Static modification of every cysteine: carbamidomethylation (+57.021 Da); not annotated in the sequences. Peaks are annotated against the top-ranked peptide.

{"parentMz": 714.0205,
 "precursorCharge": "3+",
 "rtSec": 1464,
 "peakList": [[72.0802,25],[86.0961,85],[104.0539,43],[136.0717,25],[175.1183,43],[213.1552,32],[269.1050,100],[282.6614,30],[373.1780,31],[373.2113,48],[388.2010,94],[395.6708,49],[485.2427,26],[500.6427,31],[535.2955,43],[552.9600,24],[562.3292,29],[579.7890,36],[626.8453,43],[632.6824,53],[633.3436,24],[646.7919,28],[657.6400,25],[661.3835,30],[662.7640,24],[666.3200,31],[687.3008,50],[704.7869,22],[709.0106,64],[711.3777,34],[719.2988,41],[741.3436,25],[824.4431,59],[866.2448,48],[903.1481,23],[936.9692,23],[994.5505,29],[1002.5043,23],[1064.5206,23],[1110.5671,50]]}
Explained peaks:
72.0802  imm(V)
86.0961  imm(L/I)
104.0539  imm(M)
175.1183  y1
269.1050  b2
388.2010  int(GAMK)
395.6708  b7^2
661.3835  y6
711.3777  y13^2
719.2988  b6
824.4431  y7
994.5505  y9
Proposed peptide: HMGYVMAQLDGLYVGAMKR
Assignment confidence: very likely
Modified residues: none
Elemental formula: C94H150N26O25S3
Intensity explained: 40%
Cleavages seen: 7 of 18
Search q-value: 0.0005
Order taken from the database: H1-M2, G3-M6, Q8-D10, G11-L12, V14-K18

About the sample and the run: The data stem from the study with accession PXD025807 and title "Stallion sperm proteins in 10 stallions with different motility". organism=Equus caballus. Sample details: material: spermatozoa; method: reversed-phase UHPLC, positive ESI, Q-TOF, auto MS/MS, label-free. Digestion: trypsin. Fragmentation mode: CID.